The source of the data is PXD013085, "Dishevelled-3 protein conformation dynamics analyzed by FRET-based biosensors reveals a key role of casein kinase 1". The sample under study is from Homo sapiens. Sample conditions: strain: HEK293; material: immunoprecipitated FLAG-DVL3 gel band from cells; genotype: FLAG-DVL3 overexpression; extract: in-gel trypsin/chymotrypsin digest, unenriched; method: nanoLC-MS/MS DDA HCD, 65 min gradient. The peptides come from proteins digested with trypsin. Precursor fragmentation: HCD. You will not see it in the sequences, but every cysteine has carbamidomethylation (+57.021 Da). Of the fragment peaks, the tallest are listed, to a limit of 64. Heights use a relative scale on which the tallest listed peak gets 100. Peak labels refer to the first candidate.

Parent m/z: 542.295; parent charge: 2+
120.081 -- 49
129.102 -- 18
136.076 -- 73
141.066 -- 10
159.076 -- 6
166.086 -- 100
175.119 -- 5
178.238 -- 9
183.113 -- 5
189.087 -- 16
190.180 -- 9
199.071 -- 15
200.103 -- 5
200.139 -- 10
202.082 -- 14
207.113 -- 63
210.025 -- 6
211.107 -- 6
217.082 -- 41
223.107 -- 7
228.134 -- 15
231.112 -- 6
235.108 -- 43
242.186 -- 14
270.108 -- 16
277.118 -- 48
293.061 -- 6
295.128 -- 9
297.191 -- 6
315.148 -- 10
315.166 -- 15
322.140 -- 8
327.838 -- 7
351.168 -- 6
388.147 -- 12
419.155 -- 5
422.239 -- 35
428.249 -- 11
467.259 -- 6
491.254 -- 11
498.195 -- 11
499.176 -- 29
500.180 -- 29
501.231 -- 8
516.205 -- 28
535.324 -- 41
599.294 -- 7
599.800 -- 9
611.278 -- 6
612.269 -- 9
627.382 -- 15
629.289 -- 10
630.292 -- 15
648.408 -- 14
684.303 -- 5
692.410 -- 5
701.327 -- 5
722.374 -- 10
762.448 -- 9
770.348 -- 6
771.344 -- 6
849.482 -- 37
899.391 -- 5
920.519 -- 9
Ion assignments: 166.086 [y1], 223.107 [y2], 422.239 [y4], 535.324 [y5], 648.408 [y6], 762.448 [y7], 849.482 [y8], 920.519 [y9], 235.108 [b2], 322.140 [b3], 419.155 [b4-NH3], 207.113 [a2], 141.066 [int AS-H2O], 159.076 [int AS], 200.139 [int KA], 202.082 [int SN], 228.134 [int NL], 242.186 [int LK], 315.166 [int SNL], 428.249 [int SNLL], 120.081 [immonium F], 136.076 [immonium Y]
Candidate: YASNLLKAGF (very high, 99%)
PTMs: none
Elemental formula: C51H78N12O14
Calculated monoisotopic mass: 1082.5760 Da
Backbone bonds with an ion: 8 of 9
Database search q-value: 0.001
Species: Homo sapiens
Neutral mass: 1082.575 Da